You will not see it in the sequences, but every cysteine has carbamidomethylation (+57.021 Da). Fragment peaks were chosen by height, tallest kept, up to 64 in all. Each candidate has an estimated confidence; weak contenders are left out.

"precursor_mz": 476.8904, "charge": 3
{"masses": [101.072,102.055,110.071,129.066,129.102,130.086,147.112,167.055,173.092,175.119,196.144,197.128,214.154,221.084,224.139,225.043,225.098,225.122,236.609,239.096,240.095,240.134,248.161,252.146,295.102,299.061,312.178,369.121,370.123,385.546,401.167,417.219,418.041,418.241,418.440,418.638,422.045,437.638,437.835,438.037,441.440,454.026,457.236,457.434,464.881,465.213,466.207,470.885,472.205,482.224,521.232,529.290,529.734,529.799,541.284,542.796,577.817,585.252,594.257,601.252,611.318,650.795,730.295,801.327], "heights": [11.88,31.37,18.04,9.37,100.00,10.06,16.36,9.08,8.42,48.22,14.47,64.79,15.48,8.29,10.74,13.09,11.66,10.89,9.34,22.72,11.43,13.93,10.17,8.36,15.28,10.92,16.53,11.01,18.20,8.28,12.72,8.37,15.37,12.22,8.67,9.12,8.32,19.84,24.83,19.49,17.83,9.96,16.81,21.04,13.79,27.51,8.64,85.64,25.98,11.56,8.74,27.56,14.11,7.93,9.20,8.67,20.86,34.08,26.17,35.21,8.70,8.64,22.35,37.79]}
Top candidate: QLEEKAEECHR (99%)
Modifications: only the fixed ones
Chemical formula: C57H93N19O22S
Mass error: +2.1 ppm
Backbone bonds with an ion: 10 of 10
Order not shown by the fragments: none
Peak annotations: {"101.072": "a1", "102.055": "immonium E", "110.071": "immonium H", "175.119": "y1", "214.154": "a2", "224.139": "b2-H2O", "225.122": "b2-NH3", "236.609": "y3++", "312.178": "y2", "401.167": "y6++", "465.213": "y7++", "470.885": "p-H2O+++", "472.205": "y3", "482.224": "b4-H2O", "521.232": "y8-NH3++", "529.734": "y8++", "585.252": "y9-H2O++", "594.257": "y9++", "601.252": "y4", "650.795": "y10++", "730.295": "y5", "801.327": "y6"}

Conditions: The sample was taken from Mus musculus. Sample conditions: strain: E14TG2a embryonic stem cells; material: nuclear extract; genotype: control (no tagged E2F6); treatment: anti-HA immunoprecipitation. Spectra were acquired on Q Exactive Plus.